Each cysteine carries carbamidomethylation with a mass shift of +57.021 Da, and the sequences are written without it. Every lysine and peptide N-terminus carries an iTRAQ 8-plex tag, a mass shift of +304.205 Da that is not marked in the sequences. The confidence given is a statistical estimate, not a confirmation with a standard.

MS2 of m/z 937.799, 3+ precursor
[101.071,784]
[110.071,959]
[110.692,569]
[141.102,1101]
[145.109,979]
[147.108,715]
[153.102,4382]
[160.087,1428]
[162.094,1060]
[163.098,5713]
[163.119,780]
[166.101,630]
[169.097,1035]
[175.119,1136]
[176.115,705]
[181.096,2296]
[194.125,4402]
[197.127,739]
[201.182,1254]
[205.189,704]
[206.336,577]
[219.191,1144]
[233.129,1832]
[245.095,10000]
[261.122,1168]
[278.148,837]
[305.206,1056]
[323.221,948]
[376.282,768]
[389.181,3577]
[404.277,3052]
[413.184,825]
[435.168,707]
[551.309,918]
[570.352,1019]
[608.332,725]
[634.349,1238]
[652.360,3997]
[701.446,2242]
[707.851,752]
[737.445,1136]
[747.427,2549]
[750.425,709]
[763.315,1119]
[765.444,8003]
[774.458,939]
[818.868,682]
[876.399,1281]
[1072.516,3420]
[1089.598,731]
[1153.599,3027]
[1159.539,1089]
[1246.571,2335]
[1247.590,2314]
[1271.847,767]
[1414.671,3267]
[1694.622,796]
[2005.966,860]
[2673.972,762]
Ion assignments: y1 +R (175.119); y7 (763.315); y8 +I (876.399); y10 +PV (1072.516); y11 +S (1159.539); y12 +S (1246.571); y14 +PA (1414.671); y14++ (707.851); b1 +V (404.277); b2 +M[+15.9949] (551.309); b3 +T (652.360); b4 +I (765.444); b3-H2O (634.349); b4-CH4SO (701.446); b4-H2O (747.427); a1 (376.282); a4 (737.445); int(PYQ) (389.181); int(PM[+15.9949]PA) (413.184); imm(Q) (101.071)
Suggested sequence: VM[+15.9949]TIPYQPM[+15.9949]PASSPVICAGGQDR (confidence 0.99)
PTMs: oxidation on M2 and oxidation on M9
Elemental formula: C113[13C]7H195N32[15N]O38S3
Monoisotopic mass: 2810.3708 Da
Bond coverage: 11 of 22
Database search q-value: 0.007
Protein: Poly(rC)-binding protein 1 (PCBP1, Q15365)
Species: Homo sapiens
Neutral mass: 2810.375 Da
Order not shown by the fragments: P5-M9, P10-A11, P14-V15, C17-D22

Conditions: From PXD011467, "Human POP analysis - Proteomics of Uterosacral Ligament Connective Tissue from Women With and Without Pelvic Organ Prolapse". The specimen is from Homo sapiens. Digestion protease: trypsin. The mass spectrometer used for acquisition was Q Exactive.